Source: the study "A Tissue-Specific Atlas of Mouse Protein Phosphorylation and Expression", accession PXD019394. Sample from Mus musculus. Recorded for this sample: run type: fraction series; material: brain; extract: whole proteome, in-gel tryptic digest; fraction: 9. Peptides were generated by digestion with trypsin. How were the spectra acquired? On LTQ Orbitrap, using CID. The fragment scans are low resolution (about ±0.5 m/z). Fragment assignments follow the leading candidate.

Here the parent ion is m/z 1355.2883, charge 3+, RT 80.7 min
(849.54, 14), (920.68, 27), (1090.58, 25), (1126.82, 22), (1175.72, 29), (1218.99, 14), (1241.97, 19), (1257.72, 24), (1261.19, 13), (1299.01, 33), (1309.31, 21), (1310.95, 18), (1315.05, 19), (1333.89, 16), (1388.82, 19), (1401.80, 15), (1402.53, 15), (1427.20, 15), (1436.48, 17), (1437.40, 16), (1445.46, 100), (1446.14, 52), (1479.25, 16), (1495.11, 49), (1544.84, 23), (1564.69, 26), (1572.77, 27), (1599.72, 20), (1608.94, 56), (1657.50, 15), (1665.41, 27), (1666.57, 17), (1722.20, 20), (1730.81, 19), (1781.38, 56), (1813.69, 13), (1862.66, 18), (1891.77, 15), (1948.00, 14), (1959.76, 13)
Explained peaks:
y7 or b8 849.54
y8 920.68
y10 1090.58
y22(2+) 1126.82
b11 1175.72
y34(3+) 1241.97
y35(3+) 1261.19
y36(3+) 1299.01
y25(2+) 1315.05
y26(2+) 1401.80
y27(2+) 1445.46
y28(2+) 1495.11
b30(2+) 1572.77
y34(2+) 1862.66
b37(2+) 1959.76
Proposed peptide: GILGYTEDQVVSC[Propionamide]DFNSNSHSSTFDAGAGIALNDNFVK (very low, 30%)
Neutral mass: 4062.843 Da